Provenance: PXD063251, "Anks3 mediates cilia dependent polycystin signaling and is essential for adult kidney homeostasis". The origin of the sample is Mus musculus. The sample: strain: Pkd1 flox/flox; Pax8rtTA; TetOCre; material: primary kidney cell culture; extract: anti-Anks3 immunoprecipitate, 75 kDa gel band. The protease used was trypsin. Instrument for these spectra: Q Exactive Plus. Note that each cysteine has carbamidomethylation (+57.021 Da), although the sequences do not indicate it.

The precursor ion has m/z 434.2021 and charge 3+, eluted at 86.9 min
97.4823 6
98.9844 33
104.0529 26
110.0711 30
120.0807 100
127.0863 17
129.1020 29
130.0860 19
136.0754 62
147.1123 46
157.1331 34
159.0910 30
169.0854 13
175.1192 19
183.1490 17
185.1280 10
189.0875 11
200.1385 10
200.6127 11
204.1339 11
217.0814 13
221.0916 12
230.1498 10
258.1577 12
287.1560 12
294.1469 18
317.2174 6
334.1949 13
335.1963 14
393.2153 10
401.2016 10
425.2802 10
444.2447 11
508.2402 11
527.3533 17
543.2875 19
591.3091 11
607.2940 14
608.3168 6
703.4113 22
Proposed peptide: ALDTMNFDVM(ox)K
Conf.: secure, 99%
Elemental formula: C55H89N13O19S2
Source protein: Polyadenylate-binding protein (Pabpc4, Q6PHQ9)
Protein's organism: Mus musculus
Observed mass: 1299.584 Da
Order not fixed by the main ion series: A1-L2, D3-T4, M5-F7
Peak identities: {"104.0529": "imm(M)", "120.0807": "imm(F)", "129.1020": "y1-H2O", "130.0860": "y1-NH3", "147.1123": "y1", "157.1331": "a2", "185.1280": "b2", "230.1498": "y2-CH4SO", "294.1469": "y2", "393.2153": "y3", "401.2016": "b4", "444.2447": "y4-CH4SO", "508.2402": "y4", "591.3091": "y5-CH4SO"}